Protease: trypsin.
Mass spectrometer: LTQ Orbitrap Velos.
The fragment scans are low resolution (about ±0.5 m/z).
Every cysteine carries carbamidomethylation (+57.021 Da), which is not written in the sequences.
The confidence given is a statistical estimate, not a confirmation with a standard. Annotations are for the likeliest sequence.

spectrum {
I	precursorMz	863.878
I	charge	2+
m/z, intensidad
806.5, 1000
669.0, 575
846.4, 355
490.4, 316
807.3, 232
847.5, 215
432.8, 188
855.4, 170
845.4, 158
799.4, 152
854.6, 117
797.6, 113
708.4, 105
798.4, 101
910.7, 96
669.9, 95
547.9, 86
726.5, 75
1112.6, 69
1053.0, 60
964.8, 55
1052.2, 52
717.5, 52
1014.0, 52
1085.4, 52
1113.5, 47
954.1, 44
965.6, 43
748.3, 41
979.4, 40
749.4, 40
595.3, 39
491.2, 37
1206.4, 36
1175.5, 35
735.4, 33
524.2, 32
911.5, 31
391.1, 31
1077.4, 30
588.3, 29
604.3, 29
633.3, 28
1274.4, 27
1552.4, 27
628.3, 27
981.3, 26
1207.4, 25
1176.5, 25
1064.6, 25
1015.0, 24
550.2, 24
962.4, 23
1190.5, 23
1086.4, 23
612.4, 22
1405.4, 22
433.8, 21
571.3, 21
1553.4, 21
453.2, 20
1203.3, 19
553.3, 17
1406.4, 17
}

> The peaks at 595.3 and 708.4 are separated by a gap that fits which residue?
For a gap of 113.1, the match is leucine or isoleucine (L/I), with residue mass 113.1.

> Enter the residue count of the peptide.
The peptide is 14 residues long.

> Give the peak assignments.
453.2 = y3 +MFR; 524.2 = y4 +A; 595.3 = y5 +A; 708.4 = y6 +L; 432.8 = y7++ +R; 979.4 = y8 +D; 490.4 = y8++; 547.9 = y9++ +D; 612.4 = y10++ +E; 669.0 = y11++ +I; 726.5 = y12++ +D; 806.5 = y13++ +C; 391.1 = b3 +DCD; 633.3 = b5 +IE; 748.3 = b6 +D; 1203.3 = b10; 1274.4 = b11 +A; 1405.4 = b12 +M; 1552.4 = b13 +F; 962.4 = y8-NH3; 797.6 = y13-H2O++; 845.4 = b7-H2O; 1175.5 = a10; 854.6 = precursor-H2O++; 1406.4 = b12 iso1; 1553.4 = b13 iso1

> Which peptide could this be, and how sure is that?
DCDIEDDRLAAMFR
Match confidence: high, 99%